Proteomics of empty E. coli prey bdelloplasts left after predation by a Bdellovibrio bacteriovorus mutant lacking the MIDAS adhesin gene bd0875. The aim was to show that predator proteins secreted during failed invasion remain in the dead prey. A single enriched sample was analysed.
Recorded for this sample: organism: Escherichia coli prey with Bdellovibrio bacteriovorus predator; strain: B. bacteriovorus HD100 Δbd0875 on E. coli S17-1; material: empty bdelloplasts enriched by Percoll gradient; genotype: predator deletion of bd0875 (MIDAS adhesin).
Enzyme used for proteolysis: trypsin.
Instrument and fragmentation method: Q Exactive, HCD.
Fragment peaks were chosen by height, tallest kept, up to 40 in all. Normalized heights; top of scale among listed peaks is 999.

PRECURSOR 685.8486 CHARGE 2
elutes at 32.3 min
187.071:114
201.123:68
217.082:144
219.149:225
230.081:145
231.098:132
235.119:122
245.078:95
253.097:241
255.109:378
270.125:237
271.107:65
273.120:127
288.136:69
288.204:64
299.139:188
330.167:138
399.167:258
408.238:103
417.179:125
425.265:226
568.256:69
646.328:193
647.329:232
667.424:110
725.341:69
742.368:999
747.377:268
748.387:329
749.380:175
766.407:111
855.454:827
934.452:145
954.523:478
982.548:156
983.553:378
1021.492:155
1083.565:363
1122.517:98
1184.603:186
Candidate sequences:
#1 WTEVIGMEHIR (99%)
Mods: none; Formula: C61H95N17O17S; Calculated monoisotopic mass: 1369.6813 Da; Matched intensity: 50%; Cleavages seen: 7 of 10
Assigned peaks: 231.098 [int. TE] | 270.125 [b2-H2O] | 288.136 [b2] | 288.204 [y2] | 330.167 [int. TEV] | 399.167 [b3-H2O] | 408.238 [y3-NH3] | 417.179 [b3] | 425.265 [y3] | 725.341 [y6-NH3] | 742.368 [y6] | 855.454 [y7] | 954.523 [y8] | 1083.565 [y9] | 1184.603 [y10]